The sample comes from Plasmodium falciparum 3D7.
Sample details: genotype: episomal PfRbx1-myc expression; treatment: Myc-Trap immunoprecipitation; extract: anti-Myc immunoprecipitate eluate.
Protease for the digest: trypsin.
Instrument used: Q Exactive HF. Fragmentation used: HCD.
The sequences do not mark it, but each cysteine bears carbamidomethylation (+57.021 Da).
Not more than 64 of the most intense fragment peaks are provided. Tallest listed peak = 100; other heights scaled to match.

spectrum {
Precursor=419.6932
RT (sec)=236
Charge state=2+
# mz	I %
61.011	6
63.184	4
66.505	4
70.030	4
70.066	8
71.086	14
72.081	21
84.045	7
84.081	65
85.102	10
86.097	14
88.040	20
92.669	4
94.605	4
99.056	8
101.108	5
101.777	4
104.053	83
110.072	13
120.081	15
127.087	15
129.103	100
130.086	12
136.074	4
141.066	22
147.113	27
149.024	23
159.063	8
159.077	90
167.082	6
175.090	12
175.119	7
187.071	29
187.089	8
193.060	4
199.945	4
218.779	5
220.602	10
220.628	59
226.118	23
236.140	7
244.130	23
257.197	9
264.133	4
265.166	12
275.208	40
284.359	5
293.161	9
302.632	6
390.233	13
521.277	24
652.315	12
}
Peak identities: 147.113 (y1 +K), 275.208 (y2 +K), 390.233 (y3 +D), 521.277 (y4 +M), 652.315 (y5 +M), 187.071 (b2 +DA), 129.103 (y1-H2O), 130.086 (y1-NH3), 257.197 (y2-H2O), 88.040 (a1), 159.077 (a2), 84.081 (imm. K-NH3), 101.108 (imm. K), 104.053 (imm. M)
Possible identities:
  DAMMDKK: high, 99%
Formula: C33H59N9O12S2; Monoisotopic mass: 837.3725 Da; Mass error: -0.7 ppm; Share of listed intensity explained: 56%; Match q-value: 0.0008; From protein: Heat shock 70 kDa protein (P11144); Location: 336-342; Species: Plasmodium falciparum